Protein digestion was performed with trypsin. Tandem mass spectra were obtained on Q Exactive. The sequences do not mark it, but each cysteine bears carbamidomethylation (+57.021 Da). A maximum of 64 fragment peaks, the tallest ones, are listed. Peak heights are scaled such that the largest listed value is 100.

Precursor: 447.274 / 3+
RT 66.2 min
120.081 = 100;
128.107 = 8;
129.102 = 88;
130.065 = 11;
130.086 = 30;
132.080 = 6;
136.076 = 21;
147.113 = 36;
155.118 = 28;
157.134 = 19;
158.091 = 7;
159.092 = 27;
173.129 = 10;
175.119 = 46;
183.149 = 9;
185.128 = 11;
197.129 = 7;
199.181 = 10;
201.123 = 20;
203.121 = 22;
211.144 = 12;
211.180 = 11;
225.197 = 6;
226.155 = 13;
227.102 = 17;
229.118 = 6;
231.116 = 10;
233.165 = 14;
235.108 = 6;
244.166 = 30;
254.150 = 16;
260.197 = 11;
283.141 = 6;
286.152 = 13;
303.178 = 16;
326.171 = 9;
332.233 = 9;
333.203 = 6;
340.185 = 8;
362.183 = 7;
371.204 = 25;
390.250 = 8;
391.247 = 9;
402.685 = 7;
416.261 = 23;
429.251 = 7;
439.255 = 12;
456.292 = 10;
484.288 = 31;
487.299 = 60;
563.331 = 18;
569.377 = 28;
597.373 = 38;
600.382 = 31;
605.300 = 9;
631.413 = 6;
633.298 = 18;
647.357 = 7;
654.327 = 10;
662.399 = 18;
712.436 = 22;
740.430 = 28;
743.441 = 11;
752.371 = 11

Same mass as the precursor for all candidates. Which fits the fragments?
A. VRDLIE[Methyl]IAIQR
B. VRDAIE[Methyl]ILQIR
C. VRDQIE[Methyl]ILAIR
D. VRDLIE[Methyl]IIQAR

Choice A (VRDLIE[Methyl]IAIQR). Matched b and y ions per candidate: 10 for A, 3 for B, 2 for C and 8 for D.

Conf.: 90%
Peak annotations: 175.119 y1, 303.178 y2, 416.261 y3, 487.299 y4, 600.382 y5, 743.441 y6, 371.204 b3, 484.288 b4, 597.373 b5, 740.430 b6, 158.091 y1-NH3, 286.152 y2-NH3, 120.081 b2-NH3++, 456.292 a4, 569.377 a5, 712.436 a6